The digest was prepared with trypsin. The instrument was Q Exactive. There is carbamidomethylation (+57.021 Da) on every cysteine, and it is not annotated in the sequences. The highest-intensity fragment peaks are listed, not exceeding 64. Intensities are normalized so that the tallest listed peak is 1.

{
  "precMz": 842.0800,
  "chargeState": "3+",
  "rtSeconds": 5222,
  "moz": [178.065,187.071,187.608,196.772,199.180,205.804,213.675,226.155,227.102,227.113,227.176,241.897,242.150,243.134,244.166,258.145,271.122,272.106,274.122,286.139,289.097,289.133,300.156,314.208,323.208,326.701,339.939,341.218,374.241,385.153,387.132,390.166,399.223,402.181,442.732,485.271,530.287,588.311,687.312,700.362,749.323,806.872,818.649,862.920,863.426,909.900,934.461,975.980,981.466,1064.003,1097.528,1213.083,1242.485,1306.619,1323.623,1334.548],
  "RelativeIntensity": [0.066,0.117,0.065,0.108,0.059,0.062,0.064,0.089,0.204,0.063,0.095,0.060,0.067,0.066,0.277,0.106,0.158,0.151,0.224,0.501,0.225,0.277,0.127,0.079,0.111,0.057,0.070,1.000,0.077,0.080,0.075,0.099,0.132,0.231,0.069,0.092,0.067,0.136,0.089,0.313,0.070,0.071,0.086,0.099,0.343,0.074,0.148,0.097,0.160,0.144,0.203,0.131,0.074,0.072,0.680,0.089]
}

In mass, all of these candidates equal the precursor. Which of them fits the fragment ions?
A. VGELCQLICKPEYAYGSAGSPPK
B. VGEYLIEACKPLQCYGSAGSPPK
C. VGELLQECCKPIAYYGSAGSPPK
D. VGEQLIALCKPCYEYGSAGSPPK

A: VGELCQLICKPEYAYGSAGSPPK. The counts of b and y ions that match are 13 for A, 7 for B, 9 for C and 7 for D.

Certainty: 99%
Assignments:
- 244.17: y2 +PK
- 341.22: y3 +P
- 485.27: y5 +GS
- 700.36: y8 +GSA
- 863.43: y9 +Y
- 934.46: y10 +A
- 1097.53: y11 +Y
- 1323.62: y13 +PE
- 862.92: y16²⁺ +ICK
- 1213.08: y22²⁺
- 286.14: b3 +VGE
- 399.22: b4 +L
- 687.31: b6 +CQ
- 226.16: y2-H2O
- 323.21: y3-H2O
- 258.15: a3
- 187.07: internal-GE
- 199.18: internal-LI-CO
- 227.10: internal-PE
- 227.18: internal-LI
- 242.15: internal-QL
- 243.13: internal-EL
- 274.12: internal-LC
- 289.10: internal-CQ
- 289.13: internal-CK
- 300.16: internal-GEL
- 390.17: internal-PEY
- 402.18: internal-LCQ